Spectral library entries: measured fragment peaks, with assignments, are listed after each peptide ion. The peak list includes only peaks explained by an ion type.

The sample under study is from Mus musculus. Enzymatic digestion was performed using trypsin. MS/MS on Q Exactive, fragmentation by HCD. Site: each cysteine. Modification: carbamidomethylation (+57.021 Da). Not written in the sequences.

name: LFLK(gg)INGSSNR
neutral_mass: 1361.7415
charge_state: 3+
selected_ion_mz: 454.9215
ions:
  - [112.087, 27, "imm R-NH3"]
  - [120.081, 999, "imm F"]
  - [158.092, 37, "y1-NH3"]
  - [172.071, 23, "int. NG"]
  - [175.119, 272, "y1"]
  - [233.164, 965, "a2"]
  - [261.159, 439, "b2"]
  - [289.159, 26, "y2"]
  - [356.228, 219, "b3-H2O"]
  - [359.165, 36, "y3-NH3"]
  - [374.245, 36, "b3"]
  - [376.192, 180, "y3"]
  - [463.223, 174, "y4"]
  - [469.312, 106, "int. LK(gg)I"]
  - [486.260, 27, "y8-H2O²⁺"]
  - [486.746, 88, "y8-NH3²⁺"]
  - [495.260, 149, "y8²⁺"]
  - [502.236, 30, "y5-H2O"]
  - [503.295, 98, "int. FLK(gg)"]
  - [520.247, 591, "y5"]
  - [543.288, 70, "y9-NH3²⁺"]
  - [551.802, 170, "y9²⁺"]
  - [616.281, 27, "y6-H2O"]
  - [616.379, 35, "b4"]
  - [625.336, 26, "y10²⁺"]
  - [634.289, 702, "y6"]
  - [729.360, 100, "y7-H2O"]
  - [730.348, 200, "y7-NH3"]
  - [747.372, 640, "y7"]
  - [989.502, 104, "y8"]
Match confidence: near certain